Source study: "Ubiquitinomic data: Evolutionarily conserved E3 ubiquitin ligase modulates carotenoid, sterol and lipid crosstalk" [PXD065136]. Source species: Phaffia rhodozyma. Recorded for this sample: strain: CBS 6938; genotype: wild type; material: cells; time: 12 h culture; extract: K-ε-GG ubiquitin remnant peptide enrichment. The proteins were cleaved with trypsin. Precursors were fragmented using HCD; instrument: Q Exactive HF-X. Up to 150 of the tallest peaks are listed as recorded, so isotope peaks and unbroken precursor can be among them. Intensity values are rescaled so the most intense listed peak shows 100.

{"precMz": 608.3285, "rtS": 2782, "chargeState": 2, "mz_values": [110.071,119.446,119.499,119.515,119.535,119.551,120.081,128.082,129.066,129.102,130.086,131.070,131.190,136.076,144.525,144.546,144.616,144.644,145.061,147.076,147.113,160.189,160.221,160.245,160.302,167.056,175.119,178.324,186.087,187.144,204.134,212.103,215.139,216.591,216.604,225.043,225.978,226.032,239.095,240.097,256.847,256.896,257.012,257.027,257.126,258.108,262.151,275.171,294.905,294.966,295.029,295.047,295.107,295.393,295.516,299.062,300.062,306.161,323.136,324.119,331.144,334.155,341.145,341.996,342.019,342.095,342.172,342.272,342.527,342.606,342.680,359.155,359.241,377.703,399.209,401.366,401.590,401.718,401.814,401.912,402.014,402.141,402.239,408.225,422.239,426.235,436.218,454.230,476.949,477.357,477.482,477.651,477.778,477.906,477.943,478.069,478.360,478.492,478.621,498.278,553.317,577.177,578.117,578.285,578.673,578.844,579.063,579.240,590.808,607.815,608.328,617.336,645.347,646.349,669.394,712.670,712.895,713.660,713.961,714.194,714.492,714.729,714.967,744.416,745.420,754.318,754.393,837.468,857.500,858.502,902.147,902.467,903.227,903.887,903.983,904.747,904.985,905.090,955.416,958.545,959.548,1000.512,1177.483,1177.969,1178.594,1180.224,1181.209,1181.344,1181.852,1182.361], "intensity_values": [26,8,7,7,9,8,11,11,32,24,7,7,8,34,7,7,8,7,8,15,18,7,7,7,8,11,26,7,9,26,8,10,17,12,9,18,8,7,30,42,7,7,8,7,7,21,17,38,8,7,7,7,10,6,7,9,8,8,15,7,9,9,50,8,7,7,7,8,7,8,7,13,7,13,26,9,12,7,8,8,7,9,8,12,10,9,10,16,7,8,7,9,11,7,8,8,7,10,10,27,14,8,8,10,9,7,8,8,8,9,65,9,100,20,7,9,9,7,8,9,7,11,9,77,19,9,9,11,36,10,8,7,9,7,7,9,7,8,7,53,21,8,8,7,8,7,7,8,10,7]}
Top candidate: EQTLVFVHSR [99%]
Mass error: +1.4 ppm | Cleavages seen: 8 of 9 | Taxon: Phaffia rhodozyma | Observed mass: 1214.642 Da
Peak identities: 175.119 y1, 262.151 y2, 399.209 y3, 498.278 y4, 645.347 y5, 744.416 y6, 857.500 y7, 958.545 y8, 258.108 b2, 359.155 b3, 240.097 b2-H2O, 341.145 b3-H2O, 454.230 b4-H2O, 608.328 precursor++, 110.071 imm H, 120.081 imm F, 646.349 y5 M+1, 745.420 y6 M+1, 858.502 y7 M+1, 959.548 y8 M+1